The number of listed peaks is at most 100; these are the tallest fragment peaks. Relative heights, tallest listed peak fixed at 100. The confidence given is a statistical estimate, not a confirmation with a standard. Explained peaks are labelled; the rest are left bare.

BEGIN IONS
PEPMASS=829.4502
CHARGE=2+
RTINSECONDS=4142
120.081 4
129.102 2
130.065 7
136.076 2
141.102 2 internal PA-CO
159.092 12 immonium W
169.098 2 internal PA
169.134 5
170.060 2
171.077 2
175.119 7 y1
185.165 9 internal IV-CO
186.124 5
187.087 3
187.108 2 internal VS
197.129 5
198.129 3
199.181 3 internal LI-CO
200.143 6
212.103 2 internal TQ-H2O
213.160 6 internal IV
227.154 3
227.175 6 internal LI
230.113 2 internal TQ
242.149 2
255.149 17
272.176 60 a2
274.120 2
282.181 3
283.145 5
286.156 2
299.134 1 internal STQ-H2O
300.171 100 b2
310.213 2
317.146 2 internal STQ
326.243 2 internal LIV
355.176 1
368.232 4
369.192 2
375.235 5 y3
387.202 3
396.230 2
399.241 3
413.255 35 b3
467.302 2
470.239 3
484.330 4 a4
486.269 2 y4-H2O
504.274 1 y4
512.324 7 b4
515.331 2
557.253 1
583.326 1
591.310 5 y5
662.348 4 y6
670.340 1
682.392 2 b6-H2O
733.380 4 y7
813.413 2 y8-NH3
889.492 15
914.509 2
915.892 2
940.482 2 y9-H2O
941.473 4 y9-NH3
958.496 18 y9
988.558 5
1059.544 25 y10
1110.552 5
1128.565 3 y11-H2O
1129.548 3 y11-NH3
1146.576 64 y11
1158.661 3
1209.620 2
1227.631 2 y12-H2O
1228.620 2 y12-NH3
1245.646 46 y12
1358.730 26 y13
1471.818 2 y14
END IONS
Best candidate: WLIVSTQPAASESLR [firm]
Theoretical neutral mass: 1656.8835 Da
Precursor error: +1.4 ppm
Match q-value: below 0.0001
Source protein: Polyketide synthase type I (MXAN_4300, Q1D4E8)
Residues: 856-870
Observed mass: 1656.886 Da

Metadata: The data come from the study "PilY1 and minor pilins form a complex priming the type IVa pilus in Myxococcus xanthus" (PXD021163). The sample was prepared from Myxococcus xanthus DK 1622. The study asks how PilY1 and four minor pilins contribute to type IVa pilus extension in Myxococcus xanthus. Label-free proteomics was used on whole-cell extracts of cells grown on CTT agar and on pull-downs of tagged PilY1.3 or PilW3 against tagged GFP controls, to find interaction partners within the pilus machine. Recorded for this sample: strain: DK1622 derivative. The proteins underwent trypsin digestion. The peptides were measured on Q Exactive.